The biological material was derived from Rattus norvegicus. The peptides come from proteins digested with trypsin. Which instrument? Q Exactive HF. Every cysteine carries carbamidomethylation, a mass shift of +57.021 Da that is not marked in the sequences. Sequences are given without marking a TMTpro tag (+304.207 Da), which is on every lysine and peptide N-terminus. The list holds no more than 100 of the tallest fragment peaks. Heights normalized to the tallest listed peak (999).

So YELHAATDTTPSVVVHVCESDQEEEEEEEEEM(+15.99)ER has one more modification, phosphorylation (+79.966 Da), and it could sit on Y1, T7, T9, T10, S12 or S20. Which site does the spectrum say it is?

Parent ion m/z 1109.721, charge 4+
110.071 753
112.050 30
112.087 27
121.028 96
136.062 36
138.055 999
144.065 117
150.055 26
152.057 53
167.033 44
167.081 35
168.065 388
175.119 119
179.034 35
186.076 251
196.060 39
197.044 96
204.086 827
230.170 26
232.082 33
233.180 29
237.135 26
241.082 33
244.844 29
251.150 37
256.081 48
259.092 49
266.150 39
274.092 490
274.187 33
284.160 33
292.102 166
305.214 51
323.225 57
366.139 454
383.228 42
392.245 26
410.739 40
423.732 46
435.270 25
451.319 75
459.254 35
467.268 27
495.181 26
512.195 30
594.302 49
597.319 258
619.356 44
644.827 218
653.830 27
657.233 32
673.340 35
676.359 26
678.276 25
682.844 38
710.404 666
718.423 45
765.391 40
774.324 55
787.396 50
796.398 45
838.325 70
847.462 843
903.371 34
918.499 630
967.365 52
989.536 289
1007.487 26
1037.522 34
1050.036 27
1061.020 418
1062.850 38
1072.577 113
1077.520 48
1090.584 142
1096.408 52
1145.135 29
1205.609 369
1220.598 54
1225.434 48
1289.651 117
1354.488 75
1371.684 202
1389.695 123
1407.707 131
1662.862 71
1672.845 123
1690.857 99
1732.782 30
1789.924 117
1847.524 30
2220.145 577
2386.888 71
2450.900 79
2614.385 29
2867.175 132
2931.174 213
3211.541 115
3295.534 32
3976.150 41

The modification is on S20: YELHAATDTTPSVVVHVCES(+79.97)DQEEEEEEEEEM(+15.99)ER. Checked against b12^2 at 796.398, b13 at 1690.857 and b14 at 1789.924: S20 fits, no fit for S12. Supporting ion data: b10 at 1407.707, b13 at 1690.857 and b14 at 1789.924. Fit: S20, not T10. S20 accounts for b10 at 1407.707, b13 at 1690.857 and b14 at 1789.924, which T9 cannot do.

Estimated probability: 0.98
Interpreted peaks: 110.071 (imm. H); 112.087 (imm. R-NH3); 175.119 (y1); 237.135 (internal VH); 241.082 (internal EE-H2O); 251.150 (internal LH); 259.092 (internal EE); 266.150 (internal PSV-H2O); 284.160 (internal PSV); 305.214 (whole tag); 383.228 (internal PSVV); 435.270 (internal VVVH); 594.302 (b8-H2O^2); 597.319 (b2); 619.356 (internal PSVVVH); 644.827 (b9-H2O^2); 653.830 (b9^2); 710.404 (b3); 774.324 (y6-CH4SO); 787.396 (b12-H2O^2); 796.398 (b12^2); 838.325 (y6); 847.462 (b4); 903.371 (y7-CH4SO); 918.499 (b5); 967.365 (y7); 989.536 (b6); 1072.577 (b7-H2O); 1090.584 (b7); 1096.408 (y8); 1205.609 (b8); 1354.488 (y10); 1389.695 (b10-H2O); 1407.707 (b10); 1662.862 (a13); 1672.845 (b13-H2O); 1690.857 (b13); 1789.924 (b14); 2931.174 (y24-H3PO4)